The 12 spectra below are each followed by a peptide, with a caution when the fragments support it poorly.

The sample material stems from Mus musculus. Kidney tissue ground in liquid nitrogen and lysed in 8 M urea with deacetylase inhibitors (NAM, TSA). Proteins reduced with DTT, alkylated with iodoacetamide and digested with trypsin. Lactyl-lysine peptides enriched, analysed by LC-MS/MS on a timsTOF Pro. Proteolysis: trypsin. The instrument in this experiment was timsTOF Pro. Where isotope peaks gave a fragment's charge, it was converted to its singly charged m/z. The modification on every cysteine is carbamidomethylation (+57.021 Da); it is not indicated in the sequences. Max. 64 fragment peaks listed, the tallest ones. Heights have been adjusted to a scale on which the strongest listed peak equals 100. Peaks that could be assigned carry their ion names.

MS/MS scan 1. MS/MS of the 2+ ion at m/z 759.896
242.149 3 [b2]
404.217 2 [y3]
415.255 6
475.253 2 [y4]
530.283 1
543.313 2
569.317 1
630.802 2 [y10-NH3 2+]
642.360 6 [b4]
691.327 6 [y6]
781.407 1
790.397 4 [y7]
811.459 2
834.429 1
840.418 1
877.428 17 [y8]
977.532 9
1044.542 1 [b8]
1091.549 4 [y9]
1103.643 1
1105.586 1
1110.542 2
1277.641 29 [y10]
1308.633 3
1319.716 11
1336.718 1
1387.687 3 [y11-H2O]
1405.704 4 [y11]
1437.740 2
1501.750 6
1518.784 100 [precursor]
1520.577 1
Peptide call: LQWK(hib)SVSEAQEK, probability 0.90
Chemical formula: C67H107N17O23
Calculated monoisotopic mass: 1517.7726 Da
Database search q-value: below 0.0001
Protein match: TBC1 domain family member 15 (Tbc1d15, Q9CXF4)
Protein's organism: Mus musculus

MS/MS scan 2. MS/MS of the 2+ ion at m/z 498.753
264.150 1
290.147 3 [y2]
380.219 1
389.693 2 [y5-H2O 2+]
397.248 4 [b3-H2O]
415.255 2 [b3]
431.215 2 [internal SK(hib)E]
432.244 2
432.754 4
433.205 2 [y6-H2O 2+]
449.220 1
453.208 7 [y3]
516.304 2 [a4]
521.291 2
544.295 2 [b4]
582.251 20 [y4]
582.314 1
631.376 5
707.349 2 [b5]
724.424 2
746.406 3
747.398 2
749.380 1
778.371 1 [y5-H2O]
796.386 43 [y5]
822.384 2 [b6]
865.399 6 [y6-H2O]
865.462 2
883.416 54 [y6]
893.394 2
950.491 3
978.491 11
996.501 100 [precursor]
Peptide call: LSK(hib)EYDR, probability 0.90
Chemical formula: C43H69N11O16
Calculated monoisotopic mass: 995.4924 Da
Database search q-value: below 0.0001
Protein match: B-cell receptor-associated protein 29 (Bcap29, Q61334)
Protein's organism: Mus musculus

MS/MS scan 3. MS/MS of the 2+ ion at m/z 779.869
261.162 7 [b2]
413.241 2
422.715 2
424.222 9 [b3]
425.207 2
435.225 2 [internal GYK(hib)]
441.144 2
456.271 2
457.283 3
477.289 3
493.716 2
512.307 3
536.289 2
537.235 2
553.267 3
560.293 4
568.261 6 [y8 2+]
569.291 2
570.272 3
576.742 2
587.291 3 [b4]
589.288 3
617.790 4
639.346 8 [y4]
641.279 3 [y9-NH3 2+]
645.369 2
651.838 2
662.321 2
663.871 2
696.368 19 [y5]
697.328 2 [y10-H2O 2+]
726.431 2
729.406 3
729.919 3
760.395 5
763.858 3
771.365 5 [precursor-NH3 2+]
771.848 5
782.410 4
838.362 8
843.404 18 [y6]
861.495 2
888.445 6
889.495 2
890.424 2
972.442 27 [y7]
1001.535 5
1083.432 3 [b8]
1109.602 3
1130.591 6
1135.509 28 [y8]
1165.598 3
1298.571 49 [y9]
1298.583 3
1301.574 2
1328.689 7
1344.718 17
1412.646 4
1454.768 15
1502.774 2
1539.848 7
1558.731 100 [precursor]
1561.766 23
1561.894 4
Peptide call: FLYYEM(ox)GYK(hib)SR, probability 0.90
Chemical formula: C73H103N15O21S
Calculated monoisotopic mass: 1557.7174 Da
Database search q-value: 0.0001
Protein match: Glycerol-3-phosphate dehydrogenase, mitochondrial (Gpd2, Q64521)
Protein's organism: Mus musculus

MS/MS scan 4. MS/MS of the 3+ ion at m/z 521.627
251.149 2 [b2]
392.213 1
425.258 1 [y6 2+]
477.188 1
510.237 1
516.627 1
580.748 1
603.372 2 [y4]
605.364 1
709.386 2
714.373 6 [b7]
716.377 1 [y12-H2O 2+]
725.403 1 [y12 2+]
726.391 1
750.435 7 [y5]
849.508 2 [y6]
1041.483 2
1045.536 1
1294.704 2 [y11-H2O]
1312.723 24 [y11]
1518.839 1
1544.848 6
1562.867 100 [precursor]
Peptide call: IHPHTGAVFK(hib)LEK, probability 0.40

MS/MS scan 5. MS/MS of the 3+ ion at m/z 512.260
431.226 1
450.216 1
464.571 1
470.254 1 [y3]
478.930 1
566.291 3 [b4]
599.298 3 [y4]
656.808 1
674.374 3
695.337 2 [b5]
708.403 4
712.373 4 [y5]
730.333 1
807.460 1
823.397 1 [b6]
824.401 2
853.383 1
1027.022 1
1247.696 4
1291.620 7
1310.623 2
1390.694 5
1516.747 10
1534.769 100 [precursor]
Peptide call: HVK(hib)DEQIEHWK, probability 0.35

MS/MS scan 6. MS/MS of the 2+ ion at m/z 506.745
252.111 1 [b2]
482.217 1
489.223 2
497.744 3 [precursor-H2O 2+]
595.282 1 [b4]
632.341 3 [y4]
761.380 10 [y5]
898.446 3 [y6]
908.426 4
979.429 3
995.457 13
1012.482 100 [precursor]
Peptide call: NHEK(hib)NER, probability 0.40

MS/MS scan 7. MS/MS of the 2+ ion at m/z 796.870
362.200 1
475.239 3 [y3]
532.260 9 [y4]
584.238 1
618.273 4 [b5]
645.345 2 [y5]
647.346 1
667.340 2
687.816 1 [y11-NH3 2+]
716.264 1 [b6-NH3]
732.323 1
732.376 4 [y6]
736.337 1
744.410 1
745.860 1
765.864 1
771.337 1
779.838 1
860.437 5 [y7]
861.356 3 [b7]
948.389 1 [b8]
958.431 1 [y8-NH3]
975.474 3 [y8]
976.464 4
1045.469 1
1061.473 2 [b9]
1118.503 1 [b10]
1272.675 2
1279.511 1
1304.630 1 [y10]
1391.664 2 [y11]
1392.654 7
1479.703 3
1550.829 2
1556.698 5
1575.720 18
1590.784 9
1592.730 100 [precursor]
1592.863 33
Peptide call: NSSDK(hib)DQSLGNWR, probability 0.85
Chemical formula: C65H101N21O26
Calculated monoisotopic mass: 1591.7227 Da
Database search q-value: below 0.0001
Protein match: Lamin-B2 (Lmnb2, P21619)
Protein's organism: Mus musculus

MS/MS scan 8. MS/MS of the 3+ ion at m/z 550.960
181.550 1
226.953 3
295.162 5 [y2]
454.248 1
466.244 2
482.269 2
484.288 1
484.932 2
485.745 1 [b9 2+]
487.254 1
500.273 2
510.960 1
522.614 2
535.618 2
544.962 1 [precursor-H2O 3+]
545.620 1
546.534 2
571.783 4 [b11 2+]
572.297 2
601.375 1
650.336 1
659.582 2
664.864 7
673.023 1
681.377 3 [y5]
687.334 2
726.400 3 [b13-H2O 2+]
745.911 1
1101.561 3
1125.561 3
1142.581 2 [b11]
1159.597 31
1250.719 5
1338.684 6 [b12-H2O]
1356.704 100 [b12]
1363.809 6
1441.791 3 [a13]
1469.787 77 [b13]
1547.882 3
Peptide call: SSHHHGLTITAK(hib)LY, probability 0.35

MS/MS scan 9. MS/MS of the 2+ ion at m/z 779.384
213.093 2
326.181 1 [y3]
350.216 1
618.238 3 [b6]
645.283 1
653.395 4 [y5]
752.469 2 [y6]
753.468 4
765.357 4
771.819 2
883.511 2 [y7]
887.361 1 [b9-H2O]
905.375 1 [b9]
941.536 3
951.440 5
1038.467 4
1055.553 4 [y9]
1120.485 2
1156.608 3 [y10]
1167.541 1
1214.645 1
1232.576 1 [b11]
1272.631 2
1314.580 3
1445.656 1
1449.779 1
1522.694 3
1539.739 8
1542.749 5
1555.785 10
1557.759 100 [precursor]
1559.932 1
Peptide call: TNADTDGMVK(hib)ILGH, probability 0.40

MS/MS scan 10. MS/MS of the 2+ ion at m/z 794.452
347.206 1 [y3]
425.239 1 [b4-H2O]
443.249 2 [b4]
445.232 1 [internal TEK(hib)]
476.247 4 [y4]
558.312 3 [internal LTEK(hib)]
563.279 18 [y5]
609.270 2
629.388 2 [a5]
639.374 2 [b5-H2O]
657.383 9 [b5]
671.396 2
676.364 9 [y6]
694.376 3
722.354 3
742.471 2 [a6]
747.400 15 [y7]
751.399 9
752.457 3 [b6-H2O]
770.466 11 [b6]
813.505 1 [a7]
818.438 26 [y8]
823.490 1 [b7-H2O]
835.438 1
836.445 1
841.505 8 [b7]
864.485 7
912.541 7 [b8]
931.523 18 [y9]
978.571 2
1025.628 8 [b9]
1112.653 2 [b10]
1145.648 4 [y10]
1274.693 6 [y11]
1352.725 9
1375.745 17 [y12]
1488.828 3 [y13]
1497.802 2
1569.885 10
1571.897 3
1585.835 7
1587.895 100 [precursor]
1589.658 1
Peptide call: VLTEK(hib)LAAISEATR, probability 0.90
Chemical formula: C69H122N18O24
Calculated monoisotopic mass: 1586.8879 Da
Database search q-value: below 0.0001
Protein match: Plectin (Plec, Q9QXS1)
Protein's organism: Mus musculus

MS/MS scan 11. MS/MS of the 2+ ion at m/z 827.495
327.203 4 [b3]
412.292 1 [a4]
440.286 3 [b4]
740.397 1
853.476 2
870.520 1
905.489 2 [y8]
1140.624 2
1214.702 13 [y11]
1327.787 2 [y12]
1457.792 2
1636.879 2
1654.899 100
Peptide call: VNIIPVIAK(hib)SDAISK, probability 0.30 or VNIIPVIAKSDAISK(hib), probability 0.05
These differ only in where the modification sits.

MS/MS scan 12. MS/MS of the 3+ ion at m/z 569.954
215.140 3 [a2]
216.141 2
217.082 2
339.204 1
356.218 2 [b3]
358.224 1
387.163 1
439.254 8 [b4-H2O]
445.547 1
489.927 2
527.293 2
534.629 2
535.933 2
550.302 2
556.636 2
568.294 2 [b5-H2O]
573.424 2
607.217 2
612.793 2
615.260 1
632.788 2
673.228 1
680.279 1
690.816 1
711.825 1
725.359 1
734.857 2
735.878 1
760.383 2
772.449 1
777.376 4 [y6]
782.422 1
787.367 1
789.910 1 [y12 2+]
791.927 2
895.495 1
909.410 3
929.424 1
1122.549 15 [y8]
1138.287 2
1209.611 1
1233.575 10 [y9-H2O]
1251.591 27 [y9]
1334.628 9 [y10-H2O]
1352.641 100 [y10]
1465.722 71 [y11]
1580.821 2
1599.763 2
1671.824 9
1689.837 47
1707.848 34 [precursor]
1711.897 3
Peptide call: ELITEK(hib)MEETKDR, probability 0.90
Chemical formula: C71H122N18O28S
Calculated monoisotopic mass: 1706.8397 Da
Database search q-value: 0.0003
Protein match: Protein FAM210A (Fam210a, Q8BGY7)
Protein's organism: Mus musculus